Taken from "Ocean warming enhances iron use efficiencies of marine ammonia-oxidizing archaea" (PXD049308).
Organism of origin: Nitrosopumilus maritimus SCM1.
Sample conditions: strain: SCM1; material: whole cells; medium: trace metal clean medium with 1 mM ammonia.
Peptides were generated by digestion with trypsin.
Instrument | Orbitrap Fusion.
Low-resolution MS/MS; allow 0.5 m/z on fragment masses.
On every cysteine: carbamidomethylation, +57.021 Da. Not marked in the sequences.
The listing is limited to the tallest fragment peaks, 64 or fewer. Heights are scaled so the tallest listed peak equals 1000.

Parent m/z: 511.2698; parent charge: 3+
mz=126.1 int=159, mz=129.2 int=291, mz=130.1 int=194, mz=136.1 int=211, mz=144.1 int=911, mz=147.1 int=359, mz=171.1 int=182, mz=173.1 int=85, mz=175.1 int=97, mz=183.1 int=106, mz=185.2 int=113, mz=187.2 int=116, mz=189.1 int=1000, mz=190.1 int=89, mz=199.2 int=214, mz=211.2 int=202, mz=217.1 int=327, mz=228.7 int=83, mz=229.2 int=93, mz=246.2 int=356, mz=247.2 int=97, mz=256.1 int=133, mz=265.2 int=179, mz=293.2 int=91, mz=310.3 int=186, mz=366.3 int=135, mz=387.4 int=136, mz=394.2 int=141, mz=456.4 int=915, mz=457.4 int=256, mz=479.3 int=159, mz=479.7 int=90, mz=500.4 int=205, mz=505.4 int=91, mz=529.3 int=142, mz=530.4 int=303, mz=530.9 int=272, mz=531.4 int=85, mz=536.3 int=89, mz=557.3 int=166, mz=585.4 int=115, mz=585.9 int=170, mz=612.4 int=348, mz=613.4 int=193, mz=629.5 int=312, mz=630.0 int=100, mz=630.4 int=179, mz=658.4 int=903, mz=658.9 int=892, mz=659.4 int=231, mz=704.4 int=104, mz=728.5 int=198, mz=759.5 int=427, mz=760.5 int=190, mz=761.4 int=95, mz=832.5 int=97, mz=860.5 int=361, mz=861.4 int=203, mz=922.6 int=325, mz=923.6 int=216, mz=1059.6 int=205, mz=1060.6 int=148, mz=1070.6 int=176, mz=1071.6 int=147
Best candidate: DTGAQHYFGVPLVK, probability 99%
Formula: C71H106N18O20
Calculated mass: 1530.7831 Da
Mass error: +2.9 ppm
Matched intensity: 49%
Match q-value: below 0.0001
Order not shown by the fragments: D1-T2, A4-Q5, G9-V10, P11-L12
Matched peaks: 147.1 y1+ +K | 246.2 y2+ +V | 456.4 y4+ +PL | 228.7 y4++ | 612.4 y6+ +GV | 759.5 y7+ +F | 922.6 y8+ +Y | 1059.6 y9+ +H | 530.4 y9++ | 630.0 y11++ +AQ | 658.4 y12++ +G | 217.1 b2+ +DT | 387.4 b7++ | 129.2 y1-H2O+ | 199.2 b2-H2O+ | 256.1 b3-H2O+ | 189.1 a2+ | 505.4 prec-H2O+++ | 136.1 immonium Y | 457.4 y4+ M+1 | 760.5 y7+ M+1 | 923.6 y8+ M+1 | 1060.6 y9+ M+1